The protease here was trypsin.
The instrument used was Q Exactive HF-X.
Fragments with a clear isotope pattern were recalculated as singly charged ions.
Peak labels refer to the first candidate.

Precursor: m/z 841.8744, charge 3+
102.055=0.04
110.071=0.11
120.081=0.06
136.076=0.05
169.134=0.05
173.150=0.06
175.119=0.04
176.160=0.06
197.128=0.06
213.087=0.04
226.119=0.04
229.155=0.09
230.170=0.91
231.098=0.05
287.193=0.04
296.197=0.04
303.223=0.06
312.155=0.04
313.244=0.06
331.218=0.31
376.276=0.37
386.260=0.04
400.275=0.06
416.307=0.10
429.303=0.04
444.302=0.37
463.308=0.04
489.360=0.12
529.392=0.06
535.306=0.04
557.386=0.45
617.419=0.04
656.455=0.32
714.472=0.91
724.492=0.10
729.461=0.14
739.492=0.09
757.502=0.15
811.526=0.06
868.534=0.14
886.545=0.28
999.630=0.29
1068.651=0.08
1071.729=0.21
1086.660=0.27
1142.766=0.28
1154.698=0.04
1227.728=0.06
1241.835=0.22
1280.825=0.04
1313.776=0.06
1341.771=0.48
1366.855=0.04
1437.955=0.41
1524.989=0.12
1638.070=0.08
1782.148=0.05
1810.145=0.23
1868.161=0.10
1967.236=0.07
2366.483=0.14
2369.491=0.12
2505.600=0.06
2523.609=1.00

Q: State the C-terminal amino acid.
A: K (lysine).

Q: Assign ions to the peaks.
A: y1 +K(tmt) at 376.276, y2 +I at 489.360, y3 +Q at 617.419, y4 +P at 714.472, y5 +K(tmt) at 1071.729, y6 +A at 1142.766, y7 +V at 1241.835, y9 +PV at 1437.955, y10 +S at 1524.989, y11 +L at 1638.070, y13 +TE at 1868.161, y14 +V at 1967.236, b1 +(tmt)-T at 331.218, b2 +I at 444.302, b3 +I at 557.386, b4 +V at 656.455, b5 +T at 757.502, b6 +E at 886.545, b7 +L at 999.630, b8 +S at 1086.660, b13 at 1810.145, b5-H2O at 739.492, b6-H2O at 868.534, b8-H2O at 1068.651, a1 at 303.223, a2 at 416.307, a3 at 529.392, a13 at 1782.148, precursor at 2523.609, internal PV-CO at 169.134, internal PV at 197.128, internal TE-H2O at 213.087, internal PQ at 226.119, internal TE at 231.098, internal PVV at 296.197, internal AK(tmt) at 429.303, internal PVVAK(tmt) at 724.492, imm E at 102.055, cleaved tag at 230.170

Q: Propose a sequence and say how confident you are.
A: (tmt)-TIIVTELSPVVAK(tmt)PQIK(tmt)
ID confidence: confident, 99%
Close rivals: nothing close

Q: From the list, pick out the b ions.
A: b1, b2, b3, b4, b5, b6, b7, b8 and b13.

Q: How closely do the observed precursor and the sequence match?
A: Computed m/z 841.8746, giving -0.2 ppm error.

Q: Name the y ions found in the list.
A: y1, y2, y3, y4, y5, y6, y7, y9, y10, y11, y13 and y14.

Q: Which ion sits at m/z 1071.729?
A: m/z 1071.729 = y5; the last 5 residues (KPQIK), charge 1+.